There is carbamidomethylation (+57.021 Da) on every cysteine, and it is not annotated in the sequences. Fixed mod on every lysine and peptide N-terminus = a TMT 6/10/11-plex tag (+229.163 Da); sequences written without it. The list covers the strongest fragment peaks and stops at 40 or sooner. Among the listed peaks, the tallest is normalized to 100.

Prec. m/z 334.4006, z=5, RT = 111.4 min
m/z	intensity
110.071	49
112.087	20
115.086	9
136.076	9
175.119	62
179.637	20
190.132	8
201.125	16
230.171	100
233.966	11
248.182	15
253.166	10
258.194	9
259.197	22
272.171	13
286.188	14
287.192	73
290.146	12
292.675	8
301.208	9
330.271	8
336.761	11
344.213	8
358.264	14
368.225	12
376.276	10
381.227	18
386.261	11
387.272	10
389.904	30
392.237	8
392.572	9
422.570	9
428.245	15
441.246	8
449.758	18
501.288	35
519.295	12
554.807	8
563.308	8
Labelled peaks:
mz,ion
110.071,imm. H
112.087,imm. R-NH3
175.119,y1
230.171,cleaved tag
259.197,a1
287.192,b1
290.146,y2
358.264,a2
381.227,y4^2
386.261,b2
389.904,y7^3
428.245,y8^3
441.246,y5-NH3^2
449.758,y5^2
501.288,b3
519.295,y6-NH3^2
First choice: GVDIRHNKDR (0.99)
Modifications: only the fixed ones | Molecular formula: C65[13C]8H124N22[15N]2O20 | Calculated monoisotopic mass: 1666.9633 Da | Error: +2.0 ppm | Cleavages seen: 7 of 9 | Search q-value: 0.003 | From protein: Large ribosomal subunit protein eL18 (Rpl18, P35980) | Location: 2-11

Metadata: The sample was prepared from Mus musculus. Sample conditions: strain: C3H/10T1/2; material: cell lysate; extract: 4xS1m aptamer RNA pulldown, RNase A eluate. The enzyme used for digestion was trypsin. Fragmentation: HCD; instrument: LTQ Orbitrap Elite.